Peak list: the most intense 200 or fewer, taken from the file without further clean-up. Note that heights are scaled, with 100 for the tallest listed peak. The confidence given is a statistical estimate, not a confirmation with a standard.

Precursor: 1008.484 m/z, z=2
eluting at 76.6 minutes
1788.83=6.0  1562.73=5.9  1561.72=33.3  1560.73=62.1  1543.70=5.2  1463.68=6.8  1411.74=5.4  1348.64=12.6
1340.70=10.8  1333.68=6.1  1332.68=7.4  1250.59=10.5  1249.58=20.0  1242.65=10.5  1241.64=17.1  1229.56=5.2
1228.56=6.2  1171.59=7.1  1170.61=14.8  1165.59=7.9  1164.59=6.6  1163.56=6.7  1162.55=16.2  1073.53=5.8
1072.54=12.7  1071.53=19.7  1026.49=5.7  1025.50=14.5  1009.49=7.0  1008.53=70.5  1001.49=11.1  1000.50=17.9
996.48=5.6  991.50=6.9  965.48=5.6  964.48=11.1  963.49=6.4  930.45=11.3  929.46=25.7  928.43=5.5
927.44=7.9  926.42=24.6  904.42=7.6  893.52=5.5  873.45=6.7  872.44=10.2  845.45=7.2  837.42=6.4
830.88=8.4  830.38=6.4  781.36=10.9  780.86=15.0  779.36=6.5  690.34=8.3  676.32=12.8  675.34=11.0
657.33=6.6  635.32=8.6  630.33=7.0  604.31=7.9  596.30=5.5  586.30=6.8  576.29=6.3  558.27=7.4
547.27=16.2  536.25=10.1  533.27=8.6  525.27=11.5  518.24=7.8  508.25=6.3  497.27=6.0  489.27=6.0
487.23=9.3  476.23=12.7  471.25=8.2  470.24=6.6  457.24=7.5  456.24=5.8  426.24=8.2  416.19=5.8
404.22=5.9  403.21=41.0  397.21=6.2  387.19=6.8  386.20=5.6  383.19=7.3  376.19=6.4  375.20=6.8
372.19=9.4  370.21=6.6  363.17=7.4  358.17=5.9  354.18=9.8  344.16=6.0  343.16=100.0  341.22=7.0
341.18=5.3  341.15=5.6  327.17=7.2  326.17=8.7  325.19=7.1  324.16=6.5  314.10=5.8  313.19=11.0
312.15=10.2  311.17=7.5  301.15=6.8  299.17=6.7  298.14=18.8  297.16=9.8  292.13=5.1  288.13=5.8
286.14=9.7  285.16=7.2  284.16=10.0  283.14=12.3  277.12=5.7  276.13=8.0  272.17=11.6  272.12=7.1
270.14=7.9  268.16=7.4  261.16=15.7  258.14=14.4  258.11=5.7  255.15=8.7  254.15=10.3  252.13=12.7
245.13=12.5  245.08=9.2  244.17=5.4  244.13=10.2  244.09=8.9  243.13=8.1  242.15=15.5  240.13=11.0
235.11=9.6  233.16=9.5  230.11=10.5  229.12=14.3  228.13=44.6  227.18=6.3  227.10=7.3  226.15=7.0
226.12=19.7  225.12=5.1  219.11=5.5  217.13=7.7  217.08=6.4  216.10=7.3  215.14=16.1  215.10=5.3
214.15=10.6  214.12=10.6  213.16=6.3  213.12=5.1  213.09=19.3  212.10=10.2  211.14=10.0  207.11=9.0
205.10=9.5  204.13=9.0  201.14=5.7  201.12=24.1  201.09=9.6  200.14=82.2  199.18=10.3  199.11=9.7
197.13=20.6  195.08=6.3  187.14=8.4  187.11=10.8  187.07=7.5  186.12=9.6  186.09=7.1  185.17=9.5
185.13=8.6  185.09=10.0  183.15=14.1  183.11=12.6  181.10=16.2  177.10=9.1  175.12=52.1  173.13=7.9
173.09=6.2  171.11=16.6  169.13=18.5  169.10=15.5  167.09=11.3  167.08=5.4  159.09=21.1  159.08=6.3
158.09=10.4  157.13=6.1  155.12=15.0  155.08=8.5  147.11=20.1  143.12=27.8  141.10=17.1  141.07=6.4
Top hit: (cam)-GIDIPDVSHVFNFDMPR
Probability: 75%
Ion assignments: 175.12 (y1) | 272.17 (y2) | 403.21 (y3) | 518.24 (y4) | 779.36 (y6) | 926.42 (y7) | 1162.55 (y9) | 1249.58 (y10) | 1348.64 (y11) | 1463.68 (y12) | 1560.73 (y13) | 780.86 (y13^2) | 1788.83 (y15) | 228.13 (b2) | 343.16 (b3) | 456.24 (b4) | 158.09 (y1-17) | 255.15 (y2-17) | 1543.70 (y13-17) | 200.14 (a2) | 312.15 (int PDV) | 324.16 (int VSH) | 326.17 (int DIP) | 508.25 (int VFNF) | 536.25 (int PDVSH) | 635.32 (int PDVSHV) | 201.14 (a2 isotope) | 344.16 (b3 isotope) | 404.22 (y3 isotope) | 781.36 (y13^2 isotope) | 1250.59 (y10 isotope) | 1561.72 (y13 isotope) | 1562.73 (y13 2nd isotope)

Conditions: The sample under study is from Escherichia coli. Enzymatic digestion was performed using trypsin. These are HCD spectra acquired on Q Exactive.